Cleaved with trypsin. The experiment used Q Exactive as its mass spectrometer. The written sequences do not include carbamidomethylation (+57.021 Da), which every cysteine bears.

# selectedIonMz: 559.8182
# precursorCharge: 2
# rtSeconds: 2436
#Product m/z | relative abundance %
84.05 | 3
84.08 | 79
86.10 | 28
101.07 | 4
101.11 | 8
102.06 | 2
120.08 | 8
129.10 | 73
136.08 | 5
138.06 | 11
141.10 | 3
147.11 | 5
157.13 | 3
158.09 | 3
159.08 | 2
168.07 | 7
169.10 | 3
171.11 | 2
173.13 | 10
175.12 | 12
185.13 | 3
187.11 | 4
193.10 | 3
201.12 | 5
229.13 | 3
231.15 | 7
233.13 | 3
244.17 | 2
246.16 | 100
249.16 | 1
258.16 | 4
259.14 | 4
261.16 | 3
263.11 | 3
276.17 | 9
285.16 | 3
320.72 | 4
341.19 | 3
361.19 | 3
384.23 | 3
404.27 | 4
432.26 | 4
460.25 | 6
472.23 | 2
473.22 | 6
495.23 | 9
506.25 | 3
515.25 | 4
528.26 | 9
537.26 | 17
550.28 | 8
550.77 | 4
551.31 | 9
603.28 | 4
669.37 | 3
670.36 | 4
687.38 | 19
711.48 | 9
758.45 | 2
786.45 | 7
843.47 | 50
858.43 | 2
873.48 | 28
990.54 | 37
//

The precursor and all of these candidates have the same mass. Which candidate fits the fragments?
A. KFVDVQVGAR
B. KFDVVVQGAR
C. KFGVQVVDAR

Select C (KFGVQVVDAR).

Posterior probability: 99%
Fragment ions:
* 84.05 = Q-NH3 immonium
* 84.08 = K-NH3 immonium
* 101.07 = Q immonium
* 101.11 = a1
* 120.08 = F immonium
* 158.09 = y1-NH3
* 175.12 = y1
* 229.13 = y2-NH3
* 246.16 = y2
* 258.16 = b2-H2O
* 259.14 = b2-NH3
* 276.17 = b2
* 285.16 = internal GVQ
* 361.19 = y3
* 384.23 = internal GVQV
* 404.27 = a4
* 432.26 = b4
* 460.25 = y4
* 551.31 = p-NH3++
* 669.37 = y6-H2O
* 670.36 = y6-NH3
* 687.38 = y6
* 758.45 = b7
* 786.45 = y7
* 843.47 = y8
* 873.48 = b8
* 990.54 = y9